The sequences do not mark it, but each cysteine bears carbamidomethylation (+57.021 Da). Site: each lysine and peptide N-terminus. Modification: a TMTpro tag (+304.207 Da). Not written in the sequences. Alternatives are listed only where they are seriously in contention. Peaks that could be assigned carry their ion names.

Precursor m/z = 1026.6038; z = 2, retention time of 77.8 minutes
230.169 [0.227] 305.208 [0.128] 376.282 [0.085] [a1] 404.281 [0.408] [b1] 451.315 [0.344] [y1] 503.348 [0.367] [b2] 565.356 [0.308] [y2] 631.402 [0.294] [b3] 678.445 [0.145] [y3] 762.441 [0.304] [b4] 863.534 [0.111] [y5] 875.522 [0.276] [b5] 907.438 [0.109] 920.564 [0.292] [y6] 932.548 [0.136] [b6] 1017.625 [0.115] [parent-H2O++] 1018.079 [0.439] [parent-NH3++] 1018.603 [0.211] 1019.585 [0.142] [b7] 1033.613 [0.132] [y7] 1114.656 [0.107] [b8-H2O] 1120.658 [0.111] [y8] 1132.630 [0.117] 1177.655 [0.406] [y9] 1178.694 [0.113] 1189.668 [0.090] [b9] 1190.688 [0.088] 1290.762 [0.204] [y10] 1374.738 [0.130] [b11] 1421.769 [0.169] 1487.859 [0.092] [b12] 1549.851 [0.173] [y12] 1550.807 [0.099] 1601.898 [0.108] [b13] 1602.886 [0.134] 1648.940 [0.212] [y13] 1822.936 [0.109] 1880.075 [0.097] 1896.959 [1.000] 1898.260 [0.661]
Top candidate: VVQMLGSLGGQINK, 99%
Elemental formula: C78[13C]14H160N20[15N]4O25S
Calculated mass: 2051.2058 Da
Cleavages seen: 12 of 13
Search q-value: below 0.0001
Protein match: DNA-dependent protein kinase catalytic subunit (PRKDC, P78527)
Species: Homo sapiens

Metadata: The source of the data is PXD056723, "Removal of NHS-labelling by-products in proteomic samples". Organisms in this study: Homo sapiens and Bos taurus. Sample details: strain: Expi293; material: cell line tryptic peptides; treatment: Tris quench. The sample was digested using trypsin. These are HCD spectra acquired on Orbitrap Ascend.